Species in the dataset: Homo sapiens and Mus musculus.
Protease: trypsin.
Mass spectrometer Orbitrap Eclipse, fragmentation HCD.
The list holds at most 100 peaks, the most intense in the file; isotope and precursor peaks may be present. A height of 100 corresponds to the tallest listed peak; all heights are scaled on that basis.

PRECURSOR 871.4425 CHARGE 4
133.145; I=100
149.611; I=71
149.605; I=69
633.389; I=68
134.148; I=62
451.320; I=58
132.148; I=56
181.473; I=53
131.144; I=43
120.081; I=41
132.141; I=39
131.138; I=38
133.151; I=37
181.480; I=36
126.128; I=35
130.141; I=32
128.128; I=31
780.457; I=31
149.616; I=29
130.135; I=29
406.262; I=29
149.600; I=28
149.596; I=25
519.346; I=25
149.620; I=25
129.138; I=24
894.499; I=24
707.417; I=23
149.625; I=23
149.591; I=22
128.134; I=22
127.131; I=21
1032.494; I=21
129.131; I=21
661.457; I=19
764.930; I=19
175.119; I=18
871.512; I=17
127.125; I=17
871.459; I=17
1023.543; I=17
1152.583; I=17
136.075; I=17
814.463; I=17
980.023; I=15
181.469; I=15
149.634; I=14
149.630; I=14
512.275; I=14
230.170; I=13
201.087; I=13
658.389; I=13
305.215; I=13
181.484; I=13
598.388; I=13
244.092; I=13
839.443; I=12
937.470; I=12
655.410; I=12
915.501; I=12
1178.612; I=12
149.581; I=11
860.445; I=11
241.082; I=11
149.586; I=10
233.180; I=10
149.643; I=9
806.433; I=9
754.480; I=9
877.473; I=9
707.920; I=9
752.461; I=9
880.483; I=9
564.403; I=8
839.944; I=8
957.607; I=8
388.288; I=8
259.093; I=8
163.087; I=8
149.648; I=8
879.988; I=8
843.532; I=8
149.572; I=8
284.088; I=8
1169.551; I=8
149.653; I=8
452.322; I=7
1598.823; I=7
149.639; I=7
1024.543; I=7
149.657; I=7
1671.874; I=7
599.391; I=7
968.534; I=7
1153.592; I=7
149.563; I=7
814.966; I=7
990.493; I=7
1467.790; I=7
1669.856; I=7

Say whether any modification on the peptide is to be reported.
Yes: a TMTpro tag on the N-terminus and a TMTpro tag on K25.

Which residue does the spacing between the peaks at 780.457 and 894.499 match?
Peak-to-peak difference 114.042; matches asparagine (N), residue mass 114.043.

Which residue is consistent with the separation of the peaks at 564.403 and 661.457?
Difference 97.054, in line with proline (P) (residue mass 97.053).

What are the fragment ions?
imm F 120.081 | tag reporter 126.128 | tag reporter 127.125 | tag reporter 127.131 | tag reporter 128.128 | tag reporter 128.134 | tag reporter 129.131 | tag reporter 129.138 | tag reporter 130.135 | tag reporter 130.141 | tag reporter 131.138 | tag reporter 131.144 | tag reporter 132.141 | tag reporter 132.148 | tag reporter 133.145 | tag reporter 133.151 | tag reporter 134.148 | int. GDA 244.092 | intact tag 305.215 | b1 406.262 | y1 451.320 | y1 iso1 452.322 | b2 519.346 | y2 564.403 | b3 633.389 | y3 661.457 | y9++ 707.417 | y9++ iso1 707.920 | a4 752.461 | y10++ 764.930 | b4 780.457 | y11++ 814.463 | y11++ iso1 814.966 | y5-NH3 843.532 | b5-NH3 877.473 | y12++ 879.988 | y12++ iso1 880.483 | b5 894.499 | y13++ 915.501 | y6 957.607 | y14++ 980.023 | b6 1023.543 | b6 iso1 1024.543 | b7 1152.583 | b7 iso1 1153.592

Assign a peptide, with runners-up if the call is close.
1. [TMTpro]-TLNFNEEGDAEEAMVDNWRPAQPLK[TMTpro]: confident

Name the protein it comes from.
Carbonic anhydrase 2 (Ca2, P00920, Mus musculus), residues 227 to 251.

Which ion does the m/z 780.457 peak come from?
The ion b4 gives the peak at m/z 780.457; it corresponds to the first 4 residues (TLNF), charge 1+.